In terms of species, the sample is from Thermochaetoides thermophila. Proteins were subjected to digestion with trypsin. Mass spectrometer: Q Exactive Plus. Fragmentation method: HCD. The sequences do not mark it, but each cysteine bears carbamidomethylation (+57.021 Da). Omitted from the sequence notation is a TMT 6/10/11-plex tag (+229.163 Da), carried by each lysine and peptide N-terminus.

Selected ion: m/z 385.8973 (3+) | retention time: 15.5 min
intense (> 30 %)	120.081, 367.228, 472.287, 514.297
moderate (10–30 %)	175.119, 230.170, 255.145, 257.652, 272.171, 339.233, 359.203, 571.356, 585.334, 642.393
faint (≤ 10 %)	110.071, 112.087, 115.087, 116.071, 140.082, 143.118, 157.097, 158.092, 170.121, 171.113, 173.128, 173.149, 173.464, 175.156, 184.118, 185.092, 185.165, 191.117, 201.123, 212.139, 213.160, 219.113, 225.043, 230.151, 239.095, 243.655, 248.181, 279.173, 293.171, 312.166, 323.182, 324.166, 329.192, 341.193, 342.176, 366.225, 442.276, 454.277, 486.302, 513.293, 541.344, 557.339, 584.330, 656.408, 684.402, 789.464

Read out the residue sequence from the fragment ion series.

Neutral precursor mass: 1154.670 Da, from m/z 385.8973 at charge 3+.

We read the y series from the C-terminus, starting from water plus a proton (19.018):
y1 175.119: +156.101 = R
y2 272.171: +97.052 = P
y3 359.203: +87.032 = S
y4 472.287: +113.084 = L/I
y5 571.356: +99.069 = V
y6 642.393: +71.037 = A
y7 789.464: +147.071 = F
Last y -> MH+ (whole peptide): 366.21 = H with the terminal +229.16

b ladder from the N-terminus, baseline proton = 1.007:
b1 367.228: +366.221 = H with the terminal +229.16
b2 514.297: +147.069 = F
b3 585.334: +71.037 = A
b4 684.402: +99.068 = V

The peptide HFAVLSPR is the match, with a theoretical mass of 1154.676 Da. Note that the steps do not separate L from I.

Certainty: 99%
Annotation:
110.071	imm. H
112.087	imm. R-NH3
120.081	imm. F
143.118	internal-AV-CO
157.097	internal-SP-CO
158.092	y_1-NH3
171.113	internal-AV
173.128	internal-LS-CO
175.119	y_1
184.118	b_1^2+
185.092	internal-SP
185.165	internal-VL-CO
191.117	internal-FA-CO
201.123	internal-LS
213.160	internal-VL
219.113	internal-FA
230.170	cleaved tag
255.145	y_2-NH3
257.652	b_2^2+
272.171	y_2
293.171	b_3^2+
339.233	a_1
341.193	y_3-H2O
342.176	y_3-NH3
359.203	y_3
367.228	b_1
454.277	y_4-H2O
472.287	y_4
486.302	a_2
514.297	b_2
557.339	a_3
571.356	y_5
585.334	b_3
642.393	y_6
656.408	a_4
684.402	b_4
789.464	y_7